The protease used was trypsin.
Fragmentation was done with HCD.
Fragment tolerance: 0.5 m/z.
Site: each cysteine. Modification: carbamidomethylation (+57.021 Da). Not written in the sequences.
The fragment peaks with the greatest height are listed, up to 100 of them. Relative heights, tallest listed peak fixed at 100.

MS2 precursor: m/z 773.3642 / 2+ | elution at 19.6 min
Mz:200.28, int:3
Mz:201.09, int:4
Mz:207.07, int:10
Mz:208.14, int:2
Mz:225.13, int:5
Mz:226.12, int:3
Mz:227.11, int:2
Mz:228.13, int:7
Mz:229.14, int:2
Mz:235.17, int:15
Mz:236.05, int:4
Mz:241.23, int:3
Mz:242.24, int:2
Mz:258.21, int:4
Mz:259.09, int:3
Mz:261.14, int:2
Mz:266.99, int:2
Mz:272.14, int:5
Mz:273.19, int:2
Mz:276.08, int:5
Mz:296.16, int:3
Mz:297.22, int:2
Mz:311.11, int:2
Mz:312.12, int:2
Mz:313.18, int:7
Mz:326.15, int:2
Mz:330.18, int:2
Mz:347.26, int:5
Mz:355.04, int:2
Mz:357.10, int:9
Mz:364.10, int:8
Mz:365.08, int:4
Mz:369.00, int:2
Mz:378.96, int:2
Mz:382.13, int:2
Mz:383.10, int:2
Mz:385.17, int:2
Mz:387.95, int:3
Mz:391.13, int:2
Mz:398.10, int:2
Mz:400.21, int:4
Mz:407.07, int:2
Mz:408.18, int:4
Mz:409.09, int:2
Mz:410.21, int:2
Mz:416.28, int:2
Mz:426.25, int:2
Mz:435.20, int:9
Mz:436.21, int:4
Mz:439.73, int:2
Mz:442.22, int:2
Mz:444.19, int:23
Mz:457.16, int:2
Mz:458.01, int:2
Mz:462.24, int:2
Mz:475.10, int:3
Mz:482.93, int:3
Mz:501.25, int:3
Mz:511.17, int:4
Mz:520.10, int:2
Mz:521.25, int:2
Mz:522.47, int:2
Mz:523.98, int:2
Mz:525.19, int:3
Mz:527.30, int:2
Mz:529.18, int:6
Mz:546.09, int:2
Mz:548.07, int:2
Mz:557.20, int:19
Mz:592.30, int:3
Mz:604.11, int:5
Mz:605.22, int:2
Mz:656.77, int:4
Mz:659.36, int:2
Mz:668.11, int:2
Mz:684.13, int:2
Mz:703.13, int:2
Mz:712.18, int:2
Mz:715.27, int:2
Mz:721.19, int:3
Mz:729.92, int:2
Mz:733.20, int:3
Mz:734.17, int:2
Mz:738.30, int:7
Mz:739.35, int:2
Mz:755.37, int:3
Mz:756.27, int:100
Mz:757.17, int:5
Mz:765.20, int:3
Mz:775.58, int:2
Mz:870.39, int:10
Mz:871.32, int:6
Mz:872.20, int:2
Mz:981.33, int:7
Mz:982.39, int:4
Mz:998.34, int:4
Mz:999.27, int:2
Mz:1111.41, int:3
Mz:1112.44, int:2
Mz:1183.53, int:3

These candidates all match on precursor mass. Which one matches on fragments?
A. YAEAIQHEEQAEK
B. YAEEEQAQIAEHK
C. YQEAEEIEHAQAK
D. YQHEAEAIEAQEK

A: YAEAIQHEEQAEK. A count of matched b and y ions gives 14 for A, 4 for B, 1 for C and 3 for D.

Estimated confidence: 0.99
Fragment assignments:
b2: 235.17
a2: 207.07
y7: 870.39
b4: 435.20
b3: 364.10
y7 13C: 871.32
y3: 347.26
y2: 276.08
y2-H2O: 258.21
y4: 475.10
y6-H2O: 715.27